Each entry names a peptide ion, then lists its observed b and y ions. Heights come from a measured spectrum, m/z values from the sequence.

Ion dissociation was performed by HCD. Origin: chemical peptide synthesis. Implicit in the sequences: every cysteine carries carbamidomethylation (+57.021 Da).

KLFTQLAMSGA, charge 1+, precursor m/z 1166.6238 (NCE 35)
234.108 : 13 (y3)
242.186 : 17 (b2)
365.149 : 8 (y4)
389.255 : 38 (b3)
436.186 : 6 (y5)
549.270 : 4 (y6)
618.361 : 53 (b5)
677.329 : 4 (y7)
731.445 : 77 (b6)
802.482 : 100 (b7)
933.523 : 52 (b8)
1020.555 : 27 (b9)
1077.576 : 10 (b10)

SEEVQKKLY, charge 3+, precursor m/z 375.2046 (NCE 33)
182.081 : 100 (y1)
217.082 : 49 (b2)
276.181 : 2 (y4 2+)
295.165 : 24 (y2)
340.211 : 6 (y5 2+)
346.124 : 14 (b3)
389.745 : 19 (y6 2+)
423.260 : 41 (y3)
454.266 : 13 (y7 2+)
518.787 : 10 (y8 2+)
551.355 : 45 (y4)
679.414 : 22 (y5)
778.482 : 8 (y6)

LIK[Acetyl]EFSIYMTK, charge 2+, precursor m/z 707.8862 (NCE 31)
147.113 : 10 (y1)
227.175 : 18 (b2)
248.160 : 21 (y2)
379.201 : 20 (y3)
397.281 : 31 (b3)
526.324 : 5 (b4)
542.264 : 35 (y4)
594.802 : 35 (y9 2+)
651.344 : 14 (y10 2+)
655.348 : 12 (y5)
742.380 : 31 (y6)
889.449 : 72 (y7)
1018.491 : 81 (y8)
1188.597 : 100 (y9)
1301.681 : 2 (y10)

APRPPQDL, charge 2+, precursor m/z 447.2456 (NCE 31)
132.102 : 78 (y1)
169.097 : 12 (b2)
211.629 : 14 (b4 2+)
247.129 : 64 (y2)
324.185 : 10 (b6 2+)
325.198 : 53 (b3)
381.698 : 21 (b7 2+)
411.727 : 25 (y7 2+)
422.251 : 20 (b4)
569.293 : 58 (y5)
647.362 : 82 (b6)
725.394 : 30 (y6)
762.389 : 100 (b7)
822.447 : 29 (y7)

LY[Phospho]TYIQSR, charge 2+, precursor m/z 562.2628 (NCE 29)
175.119 : 9 (y1)
262.151 : 14 (y2)
357.121 : 54 (b2)
390.210 : 27 (y3)
458.169 : 17 (b3)
503.294 : 26 (y4)
621.232 : 7 (b4)
666.357 : 27 (y5)
767.405 : 100 (y6)
1010.434 : 41 (y7)

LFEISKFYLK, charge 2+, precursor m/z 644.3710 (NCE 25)
147.113 : 24 (y1)
260.197 : 12 (y2)
261.160 : 62 (b2)
390.202 : 53 (b3)
423.260 : 8 (y3)
449.773 : 3 (y7 2+)
503.286 : 11 (b4)
514.295 : 53 (y8 2+)
570.329 : 12 (y4)
587.829 : 70 (y9 2+)
590.318 : 5 (b5)
698.424 : 13 (y5)
718.413 : 4 (b6)
785.456 : 61 (y6)
865.482 : 7 (b7)
898.540 : 53 (y7)
1027.582 : 100 (y8)
1141.629 : 20 (b9)
1174.651 : 7 (y9)

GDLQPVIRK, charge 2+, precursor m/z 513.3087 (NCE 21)
286.140 : 22 (b3)
414.198 : 11 (b4)
427.285 : 44 (y7 2+)
612.419 : 100 (y5)

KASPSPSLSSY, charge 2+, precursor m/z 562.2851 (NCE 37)
182.081 : 100 (y1)
200.139 : 7 (b2)
269.113 : 53 (y2)
284.658 : 2 (b6 2+)
287.171 : 13 (b3)
328.174 : 3 (b7 2+)
356.145 : 4 (y3)
384.224 : 5 (b4)
428.232 : 2 (b9 2+)
471.256 : 29 (b5)
568.309 : 3 (b6)
653.314 : 4 (y6)
655.341 : 36 (b7)
768.425 : 21 (b8)
855.457 : 12 (b9)
942.489 : 5 (b10)

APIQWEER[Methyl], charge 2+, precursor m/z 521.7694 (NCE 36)
169.097 : 56 (b2)
189.135 : 36 (y1)
282.181 : 8 (b3)
318.177 : 21 (y2)
381.182 : 2 (y5 2+)
410.240 : 6 (b4)
447.220 : 24 (y3)
486.251 : 18 (y7 2+)
633.299 : 85 (y4)
761.358 : 100 (y5)
874.442 : 70 (y6)
971.495 : 7 (y7)

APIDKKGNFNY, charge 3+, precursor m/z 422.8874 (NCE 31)
169.097 : 57 (b2)
182.081 : 100 (y1)
282.181 : 9 (b3)
296.124 : 4 (y2)
397.208 : 13 (b4)
412.735 : 4 (b8 2+)
486.269 : 13 (b9 2+)
543.291 : 22 (b10 2+)
549.783 : 9 (y9 2+)
598.309 : 9 (y10 2+)
985.474 : 4 (y8)